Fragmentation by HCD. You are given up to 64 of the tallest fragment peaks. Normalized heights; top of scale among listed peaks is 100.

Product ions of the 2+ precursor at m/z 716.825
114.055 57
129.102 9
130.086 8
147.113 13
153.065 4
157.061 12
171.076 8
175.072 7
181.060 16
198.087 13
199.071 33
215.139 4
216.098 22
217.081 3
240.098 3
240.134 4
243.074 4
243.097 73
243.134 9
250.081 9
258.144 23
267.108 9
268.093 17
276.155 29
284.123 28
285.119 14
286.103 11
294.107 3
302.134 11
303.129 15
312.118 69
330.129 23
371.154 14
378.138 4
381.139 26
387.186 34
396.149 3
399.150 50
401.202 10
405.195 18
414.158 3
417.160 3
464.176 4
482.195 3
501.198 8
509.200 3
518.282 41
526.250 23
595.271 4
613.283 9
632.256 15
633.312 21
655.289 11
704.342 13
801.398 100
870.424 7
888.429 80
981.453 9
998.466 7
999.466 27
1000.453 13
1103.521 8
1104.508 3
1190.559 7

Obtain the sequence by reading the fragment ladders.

Given a precursor m/z of 716.825 and a charge of 2+, the neutral mass equals 1431.635 Da.

We read the y series from the C-terminus, starting from water plus a proton (19.018):
y1 147.113: +128.095 = K
y2 276.155: +129.042 = E
y3 405.195: +129.040 = E
y4 518.282: +113.087 = L/I
y5 633.312: +115.030 = D
y6 704.342: +71.030 = A
y7 801.398: +97.056 = P
y8 888.429: +87.031 = S
y10 1103.521: +215.092 = a gap that could be N + T, or Q + S
y11 1190.559: +87.038 = S
Interval from the last y ion to the full peptide (MH+): 242.08 = a gap that could be N + Q

b series, N-terminal end first, starting from the mass of a proton (1.007):
b1 114.055: +113.048 = A with the terminal +42.01
b2 243.097: +129.042 = E
b3 330.129: +87.032 = S
b4 417.160: +87.031 = S
b6 632.256: +215.096 = a gap that could be N + T, or Q + S

Between the cleavages of b 417.160 and y 888.429, by the precursor mass: 128.06 = Q

The sequence assigned to this spectrum is [+42.0106]-AESSQSPADLEEK, and its computed mass is 1431.637 Da. The ladders do not distinguish L from I.

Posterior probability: 0.99
Identified fragments:
- 114.06: b1
- 129.10: y1-H2O
- 130.09: y1-NH3
- 147.11: y1
- 157.06: int SS-H2O
- 175.07: int SS
- 198.09: int SQ-H2O
- 199.07: int ES-H2O
- 215.14: int LE-CO
- 216.10: int SQ
- 217.08: int ES
- 243.10: b2
- 243.13: int LE
- 258.14: y2-H2O
- 276.16: y2
- 284.12: int PAD
- 285.12: int SSQ-H2O
- 302.13: a3
- 303.13: int SSQ
- 312.12: b3-H2O
- 330.13: b3
- 371.15: int SPAD
- 387.19: y3-H2O
- 399.15: b4-H2O
- 401.20: y7^2+
- 405.20: y3
- 417.16: b4
- 518.28: y4
- 526.25: int PADLE
- 632.26: b6
- 633.31: y5
- 655.29: int PADLEE
- 704.34: y6
- 801.40: y7
- 870.42: y8-H2O
- 888.43: y8
- 999.47: y9-NH3
- 1103.52: y10
- 1190.56: y11